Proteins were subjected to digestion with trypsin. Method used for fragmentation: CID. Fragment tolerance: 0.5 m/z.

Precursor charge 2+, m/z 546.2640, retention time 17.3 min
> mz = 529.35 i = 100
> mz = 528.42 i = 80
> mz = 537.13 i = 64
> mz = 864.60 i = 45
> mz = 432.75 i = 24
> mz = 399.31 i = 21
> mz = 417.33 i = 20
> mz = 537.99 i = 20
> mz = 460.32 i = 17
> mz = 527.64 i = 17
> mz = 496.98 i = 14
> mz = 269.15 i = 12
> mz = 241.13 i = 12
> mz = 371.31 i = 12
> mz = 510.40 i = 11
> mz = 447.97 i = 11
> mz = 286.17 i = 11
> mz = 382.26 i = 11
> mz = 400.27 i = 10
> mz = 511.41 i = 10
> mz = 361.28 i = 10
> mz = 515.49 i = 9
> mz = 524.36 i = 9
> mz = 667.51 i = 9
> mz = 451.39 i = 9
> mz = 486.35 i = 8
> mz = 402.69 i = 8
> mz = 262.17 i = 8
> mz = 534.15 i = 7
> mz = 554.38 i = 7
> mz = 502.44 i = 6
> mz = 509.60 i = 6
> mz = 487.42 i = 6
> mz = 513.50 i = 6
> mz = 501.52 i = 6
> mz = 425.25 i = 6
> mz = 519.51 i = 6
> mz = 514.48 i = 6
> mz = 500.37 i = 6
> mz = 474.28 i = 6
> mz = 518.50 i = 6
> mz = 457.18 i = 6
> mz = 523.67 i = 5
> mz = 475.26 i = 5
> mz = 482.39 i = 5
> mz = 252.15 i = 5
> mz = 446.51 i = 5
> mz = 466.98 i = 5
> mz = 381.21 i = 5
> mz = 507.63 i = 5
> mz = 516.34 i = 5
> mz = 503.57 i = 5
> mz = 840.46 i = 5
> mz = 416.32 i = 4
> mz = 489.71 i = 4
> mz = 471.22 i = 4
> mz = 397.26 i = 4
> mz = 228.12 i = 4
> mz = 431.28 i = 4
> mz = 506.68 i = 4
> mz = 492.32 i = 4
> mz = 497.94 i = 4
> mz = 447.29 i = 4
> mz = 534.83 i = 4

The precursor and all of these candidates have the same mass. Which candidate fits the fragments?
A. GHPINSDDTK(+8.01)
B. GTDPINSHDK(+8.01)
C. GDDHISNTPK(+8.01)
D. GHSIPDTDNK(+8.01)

C
The b and y ion matches total 5 for A, 3 for B, 10 for C and 2 for D.

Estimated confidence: secure, 99%
Fragment matches:
252.15	y2
397.26	a4
425.25	b4
451.39	y8-H2O(2+)
460.32	y8(2+) or b9-H2O(2+)
537.13	prec-H2O(2+)
554.38	y5
667.51	y6
840.46	b8